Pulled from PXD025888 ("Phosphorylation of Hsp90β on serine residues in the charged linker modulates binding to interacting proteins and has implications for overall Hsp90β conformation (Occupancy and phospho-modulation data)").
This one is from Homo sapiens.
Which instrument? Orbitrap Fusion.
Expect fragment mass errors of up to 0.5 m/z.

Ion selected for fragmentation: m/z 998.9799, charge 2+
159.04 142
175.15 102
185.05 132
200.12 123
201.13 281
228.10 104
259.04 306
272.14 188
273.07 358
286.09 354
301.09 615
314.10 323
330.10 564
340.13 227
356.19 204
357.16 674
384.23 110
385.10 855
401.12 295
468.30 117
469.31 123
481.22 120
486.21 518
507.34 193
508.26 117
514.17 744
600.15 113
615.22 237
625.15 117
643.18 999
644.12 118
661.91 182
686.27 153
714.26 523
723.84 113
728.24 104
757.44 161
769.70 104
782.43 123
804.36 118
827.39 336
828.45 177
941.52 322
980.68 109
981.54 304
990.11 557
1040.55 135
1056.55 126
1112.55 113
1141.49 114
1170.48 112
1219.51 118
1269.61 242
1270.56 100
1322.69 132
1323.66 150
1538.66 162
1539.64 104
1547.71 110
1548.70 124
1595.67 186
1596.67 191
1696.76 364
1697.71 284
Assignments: y1+ = 185.05; a2+ = 273.07; b2+ = 301.09; b3-H2O+ = 384.23; b7+ = 728.24; y7+ = 827.39; y7+ M+1 = 828.45; y8+ = 941.52; precursor-H2O++ = 990.11; y9+ = 1040.55; b10+ = 1056.55; y10+ = 1141.49; b11+ = 1170.48; y11+ = 1269.61; y11+ M+1 = 1270.56; y14+ = 1538.66; y14+ M+1 = 1539.64; b15-H2O+ = 1548.70; y15+ = 1595.67; y15+ M+1 = 1596.67; y16+ = 1696.76; y16+ M+1 = 1697.71
Suggested sequence: HYTGPGDQTVNPQNGFVR[+10.0083]
Assignment confidence: 0.99
Precursor mass error: +1.3 ppm | Backbone bonds with an ion: 9 of 17 | Taxon: Homo sapiens | Measured neutral mass: 1995.945 Da | Order not fixed by the main ion series: H1-Y2, P5-D7, P12-V17